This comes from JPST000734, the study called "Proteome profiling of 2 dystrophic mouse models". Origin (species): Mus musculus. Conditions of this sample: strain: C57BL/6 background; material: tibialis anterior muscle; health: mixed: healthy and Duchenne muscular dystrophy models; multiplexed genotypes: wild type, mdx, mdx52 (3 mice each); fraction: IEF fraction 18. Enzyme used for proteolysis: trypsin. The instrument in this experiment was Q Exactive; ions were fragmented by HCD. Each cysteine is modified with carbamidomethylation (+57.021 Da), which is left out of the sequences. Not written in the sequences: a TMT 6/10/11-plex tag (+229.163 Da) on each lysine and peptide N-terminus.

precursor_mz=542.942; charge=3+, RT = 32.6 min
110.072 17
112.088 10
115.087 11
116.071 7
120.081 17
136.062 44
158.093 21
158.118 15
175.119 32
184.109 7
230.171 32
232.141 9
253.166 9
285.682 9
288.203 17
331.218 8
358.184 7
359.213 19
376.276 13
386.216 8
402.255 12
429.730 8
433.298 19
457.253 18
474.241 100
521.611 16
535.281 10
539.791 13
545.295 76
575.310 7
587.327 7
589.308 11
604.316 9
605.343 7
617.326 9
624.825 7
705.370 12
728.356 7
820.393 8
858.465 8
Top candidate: EDLRDTFAAM[Oxidation]GR, 99%
Explained intensity: 51%; Bonds covered: 8 of 11; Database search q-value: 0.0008; Precursor neutral mass: 1625.804 Da
Ions assigned: 112.088: R-NH3 immonium | 120.081: F immonium | 158.093: y1-NH3 | 175.119: y1 | 230.171: whole tag | 232.141: y2 | 331.218: a1 | 359.213: b1 | 386.216: y4-CH4SO | 429.730: b5++ | 457.253: y5-CH4SO | 474.241: b2 | 521.611: parent-CH4SO+++ | 587.327: b3 | 589.308: b8++ | 624.825: b9++ | 705.370: y7-CH4SO | 820.393: y8-CH4SO